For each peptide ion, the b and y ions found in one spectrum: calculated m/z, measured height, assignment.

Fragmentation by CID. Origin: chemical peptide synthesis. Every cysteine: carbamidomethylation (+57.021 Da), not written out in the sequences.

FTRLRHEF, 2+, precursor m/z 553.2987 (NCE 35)
m/z 166.086: 2 <y1+>
m/z 249.123: 6 <b2+>
m/z 295.129: 1 <y2+>
m/z 337.708: 2 <b5++>
m/z 405.224: 4 <b3+>
m/z 406.238: 29 <b6++>
m/z 429.241: 2 <y6++>
m/z 432.188: 15 <y3+>
m/z 470.759: 63 <b7++>
m/z 479.764: 100 <y7++>
m/z 518.309: 4 <b4+>
m/z 588.289: 2 <y4+>
m/z 674.410: 10 <b5+>
m/z 701.373: 5 <y5+>
m/z 811.469: 2 <b6+>
m/z 857.474: 1 <y6+>
m/z 940.511: 2 <b7+>
m/z 958.522: 1 <y7+>

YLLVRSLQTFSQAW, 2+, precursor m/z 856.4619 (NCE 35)
m/z 276.134: 5 <y2+>
m/z 277.155: 2 <b2+>
m/z 390.239: 2 <b3+>
m/z 404.193: 2 <y3+>
m/z 487.295: 1 <b8++>
m/z 489.307: 2 <b4+>
m/z 491.225: 12 <y4+>
m/z 537.819: 1 <b9++>
m/z 611.353: 5 <b10++>
m/z 612.312: 1 <y10++>
m/z 638.293: 8 <y5+>
m/z 645.408: 15 <b5+>
m/z 654.869: 4 <b11++>
m/z 661.846: 1 <y11++>
m/z 718.898: 23 <b12++>
m/z 732.440: 6 <b6+>
m/z 739.341: 19 <y6+>
m/z 754.417: 100 <b13++>
m/z 845.524: 20 <b7+>
m/z 867.400: 2 <y7+>
m/z 973.583: 42 <b8+>
m/z 980.484: 1 <y8+>
m/z 1067.516: 4 <y9+>
m/z 1074.631: 17 <b9+>
m/z 1221.699: 45 <b10+>
m/z 1223.617: 8 <y10+>
m/z 1308.731: 12 <b11+>
m/z 1322.685: 3 <y11+>
m/z 1435.769: 2 <y12+>
m/z 1436.790: 12 <b12+>
m/z 1507.827: 4 <b13+>
m/z 1548.853: 1 <y13+>

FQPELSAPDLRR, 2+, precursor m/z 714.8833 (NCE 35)
m/z 276.134: 19 <b2+>
m/z 331.220: 2 <y2+>
m/z 364.214: 2 <y6++>
m/z 373.187: 13 <b3+>
m/z 407.730: 5 <y7++>
m/z 444.304: 47 <y3+>
m/z 464.272: 33 <y8++>
m/z 502.230: 10 <b4+>
m/z 559.331: 18 <y4+>
m/z 577.320: 100 <y10++>
m/z 615.314: 21 <b5+>
m/z 627.828: 11 <b11++>
m/z 641.349: 23 <y11++>
m/z 656.384: 30 <y5+>
m/z 702.346: 30 <b6+>
m/z 727.421: 8 <y6+>
m/z 773.383: 10 <b7+>
m/z 814.453: 17 <y7+>
m/z 870.436: 14 <b8+>
m/z 927.537: 8 <y8+>
m/z 985.463: 9 <b9+>
m/z 1056.580: 4 <y9+>
m/z 1098.547: 3 <b10+>
m/z 1153.632: 24 <y10+>
m/z 1254.648: 26 <b11+>
m/z 1281.691: 5 <y11+>

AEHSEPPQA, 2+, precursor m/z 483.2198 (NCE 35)
m/z 201.087: 1 <b2+>
m/z 218.114: 1 <y2+>
m/z 315.166: 2 <y3+>
m/z 326.140: 1 <b6++>
m/z 338.146: 1 <b3+>
m/z 374.667: 4 <b7++>
m/z 383.180: 9 <y7++>
m/z 412.219: 18 <y4+>
m/z 425.178: 5 <b4+>
m/z 438.696: 100 <b8++>
m/z 447.701: 1 <y8++>
m/z 541.262: 1 <y5+>
m/z 554.221: 18 <b5+>
m/z 628.294: 1 <y6+>
m/z 651.273: 3 <b6+>
m/z 748.326: 2 <b7+>
m/z 765.353: 1 <y7+>
m/z 876.385: 1 <b8+>
m/z 894.395: 1 <y8+>

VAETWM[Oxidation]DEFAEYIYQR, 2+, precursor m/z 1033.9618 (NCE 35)
m/z 303.178: 5 <y2+>
m/z 401.203: 4 <b4+>
m/z 466.241: 95 <y3+>
m/z 579.325: 54 <y4+>
m/z 587.282: 9 <b5+>
m/z 609.793: 1 <y9++>
m/z 667.307: 1 <y10++>
m/z 734.318: 7 <b6+>
m/z 740.824: 4 <y11++>
m/z 742.388: 100 <y5+>
m/z 833.864: 19 <y12++>
m/z 849.345: 12 <b7+>
m/z 871.431: 61 <y6+>
m/z 884.388: 21 <y13++>
m/z 942.468: 72 <y7+>
m/z 948.909: 14 <y14++>
m/z 978.387: 20 <b8+>
m/z 984.428: 3 <y15++>
m/z 1089.536: 55 <y8+>
m/z 1125.456: 28 <b9+>
m/z 1196.493: 26 <b10+>
m/z 1218.579: 23 <y9+>
m/z 1325.535: 44 <b11+>
m/z 1333.606: 43 <y10+>
m/z 1480.641: 42 <y11+>
m/z 1488.599: 34 <b12+>
m/z 1601.683: 58 <b13+>
m/z 1666.721: 18 <y12+>
m/z 1764.746: 12 <b14+>
m/z 1767.768: 5 <y13+>
m/z 1892.805: 8 <b15+>
m/z 1896.811: 1 <y14+>

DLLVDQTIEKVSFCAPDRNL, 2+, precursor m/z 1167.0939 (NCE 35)
m/z 342.202: 2 <b3+>
m/z 402.246: 12 <y3+>
m/z 441.271: 5 <b4+>
m/z 517.273: 2 <y4+>
m/z 556.298: 3 <b5+>
m/z 578.316: 1 <b10++>
m/z 614.326: 19 <y5+>
m/z 653.832: 3 <y11++>
m/z 671.367: 2 <b12++>
m/z 684.356: 3 <b6+>
m/z 685.363: 14 <y6+>
m/z 718.354: 2 <y12++>
m/z 785.404: 8 <b7+>
m/z 825.419: 3 <y14++>
m/z 845.393: 23 <y7+>
m/z 860.435: 1 <b15++>
m/z 889.449: 27 <y15++>
m/z 898.488: 7 <b8+>
m/z 908.961: 4 <b16++>
m/z 946.962: 20 <y16++>
m/z 966.475: 7 <b17++>
m/z 992.462: 23 <y8+>
m/z 996.496: 13 <y17++>
m/z 1027.531: 12 <b9+>
m/z 1044.525: 19 <b18++>
m/z 1053.038: 16 <y18++>
m/z 1079.494: 100 <y9+>
m/z 1101.547: 47 <b19++>
m/z 1109.580: 76 <y19++>
m/z 1155.626: 1 <b10+>
m/z 1178.562: 36 <y10+>
m/z 1254.694: 33 <b11+>
m/z 1306.657: 43 <y11+>
m/z 1341.726: 5 <b12+>
m/z 1435.700: 37 <y12+>
m/z 1488.794: 3 <b13+>
m/z 1548.784: 19 <y13+>
m/z 1648.825: 3 <b14+>
m/z 1649.832: 14 <y14+>
m/z 1719.862: 6 <b15+>
m/z 1777.890: 3 <y15+>
m/z 1816.915: 1 <b16+>
m/z 1892.917: 12 <y16+>
m/z 1931.942: 11 <b17+>
m/z 1991.985: 3 <y17+>

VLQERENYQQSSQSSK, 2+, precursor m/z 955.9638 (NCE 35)
m/z 321.177: 17 <y3+>
m/z 341.218: 1 <b3+>
m/z 449.235: 7 <y4+>
m/z 470.261: 3 <b4+>
m/z 516.759: 1 <b8++>
m/z 536.267: 29 <y5+>
m/z 578.765: 1 <y10++>
m/z 580.788: 2 <b9++>
m/z 623.299: 51 <y6+>
m/z 626.362: 15 <b5+>
m/z 643.286: 1 <y11++>
m/z 644.818: 7 <b10++>
m/z 688.334: 4 <b11++>
m/z 721.337: 28 <y12++>
m/z 731.850: 2 <b12++>
m/z 751.358: 27 <y7+>
m/z 755.405: 24 <b6+>
m/z 785.858: 8 <y13++>
m/z 795.879: 2 <b13++>
m/z 839.395: 2 <b14++>
m/z 849.888: 26 <y14++>
m/z 869.448: 45 <b7+>
m/z 879.417: 25 <y8+>
m/z 882.911: 2 <b15++>
m/z 906.430: 15 <y15++>
m/z 1032.511: 70 <b8+>
m/z 1042.480: 25 <y9+>
m/z 1156.523: 25 <y10+>
m/z 1160.569: 94 <b9+>
m/z 1285.566: 14 <y11+>
m/z 1288.628: 100 <b10+>
m/z 1375.660: 41 <b11+>
m/z 1441.667: 7 <y12+>
m/z 1462.692: 29 <b12+>
m/z 1570.709: 5 <y13+>
m/z 1590.751: 44 <b13+>
m/z 1677.783: 17 <b14+>
m/z 1698.768: 3 <y14+>
m/z 1764.815: 9 <b15+>

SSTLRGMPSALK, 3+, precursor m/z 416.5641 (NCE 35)
m/z 147.113: 7 <y1+>
m/z 166.121: 1 <y3++>
m/z 175.071: 7 <b2+>
m/z 258.163: 13 <y5++>
m/z 260.197: 5 <y2+>
m/z 273.156: 2 <b5++>
m/z 276.119: 1 <b3+>
m/z 323.683: 2 <y6++>
m/z 331.234: 2 <y3+>
m/z 367.187: 8 <b7++>
m/z 389.203: 6 <b4+>
m/z 415.713: 1 <b8++>
m/z 418.266: 1 <y4+>
m/z 430.245: 5 <y8++>
m/z 459.229: 2 <b9++>
m/z 486.787: 11 <y9++>
m/z 494.748: 5 <b10++>
m/z 515.319: 27 <y5+>
m/z 537.310: 100 <y10++>
m/z 545.304: 2 <b5+>
m/z 580.826: 8 <y11++>
m/z 602.326: 1 <b6+>
m/z 646.359: 1 <y6+>
m/z 703.381: 2 <y7+>
m/z 733.366: 3 <b7+>
m/z 830.419: 1 <b8+>
m/z 859.482: 1 <y8+>
m/z 972.566: 1 <y9+>
m/z 988.488: 1 <b10+>

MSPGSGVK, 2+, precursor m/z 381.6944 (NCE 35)
m/z 147.113: 8 <y1+>
m/z 219.080: 50 <b2+>
m/z 224.132: 2 <y5++>
m/z 246.181: 1 <y2+>
m/z 272.658: 61 <y6++>
m/z 303.203: 9 <y3+>
m/z 316.133: 2 <b3+>
m/z 316.174: 2 <y7++>
m/z 373.154: 64 <b4+>
m/z 390.235: 2 <y4+>
m/z 447.256: 3 <y5+>
m/z 460.186: 2 <b5+>
m/z 544.309: 100 <y6+>
m/z 616.276: 1 <b7+>
m/z 631.341: 15 <y7+>

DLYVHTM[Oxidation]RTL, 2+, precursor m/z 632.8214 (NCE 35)
m/z 229.118: 11 <b2+>
m/z 233.150: 1 <y2+>
m/z 319.171: 3 <y5++>
m/z 387.700: 25 <y6++>
m/z 389.251: 7 <y3+>
m/z 392.182: 52 <b3+>
m/z 437.234: 20 <y7++>
m/z 491.250: 16 <b4+>
m/z 516.750: 19 <b8++>
m/z 518.766: 73 <y8++>
m/z 536.286: 15 <y4+>
m/z 567.274: 32 <b9++>
m/z 575.308: 48 <y9++>
m/z 628.309: 1 <b5+>
m/z 637.334: 7 <y5+>
m/z 729.357: 13 <b6+>
m/z 774.393: 100 <y6+>
m/z 873.461: 42 <y7+>
m/z 876.392: 4 <b7+>
m/z 1032.493: 1 <b8+>
m/z 1036.524: 9 <y8+>
m/z 1133.541: 1 <b9+>

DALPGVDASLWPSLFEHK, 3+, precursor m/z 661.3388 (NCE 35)
m/z 187.071: 1 <b2+>
m/z 284.172: 1 <y2+>
m/z 300.155: 6 <b3+>
m/z 397.208: 1 <b4+>
m/z 429.229: 1 <y7++>
m/z 454.230: 1 <b5+>
m/z 522.269: 1 <y8++>
m/z 553.298: 1 <b6+>
m/z 560.283: 1 <y4+>
m/z 622.327: 1 <y10++>
m/z 715.359: 1 <y12++>
m/z 739.362: 1 <b8+>
m/z 764.893: 1 <y13++>
m/z 793.404: 2 <y14++>
m/z 826.394: 1 <b9+>
m/z 841.930: 100 <y15++>
m/z 857.452: 1 <y7+>
m/z 898.473: 2 <y16++>
m/z 939.478: 1 <b10+>
m/z 1043.531: 1 <y8+>
m/z 1156.615: 1 <y9+>
m/z 1243.647: 1 <y10+>
m/z 1314.684: 1 <y11+>

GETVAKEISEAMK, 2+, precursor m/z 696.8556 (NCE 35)
m/z 278.153: 7 <y2+>
m/z 288.119: 13 <b3+>
m/z 349.190: 14 <y3+>
m/z 358.185: 6 <b7++>
m/z 387.187: 5 <b4+>
m/z 404.199: 2 <y7++>
m/z 458.225: 7 <b5+>
m/z 458.243: 7 <b9++>
m/z 468.247: 4 <y8++>
m/z 478.233: 8 <y4+>
m/z 503.766: 14 <y9++>
m/z 553.300: 18 <y10++>
m/z 558.283: 5 <b11++>
m/z 565.265: 34 <y5+>
m/z 586.320: 12 <b6+>
m/z 603.824: 100 <y11++>
m/z 623.803: 7 <b12++>
m/z 668.345: 29 <y12++>
m/z 678.349: 92 <y6+>
m/z 715.362: 14 <b7+>
m/z 807.392: 58 <y7+>
m/z 828.446: 16 <b8+>
m/z 915.478: 5 <b9+>
m/z 935.487: 57 <y8+>
m/z 1006.524: 72 <y9+>
m/z 1044.521: 12 <b10+>
m/z 1105.592: 8 <y10+>
m/z 1115.558: 20 <b11+>
m/z 1206.640: 7 <y11+>
m/z 1246.598: 23 <b12+>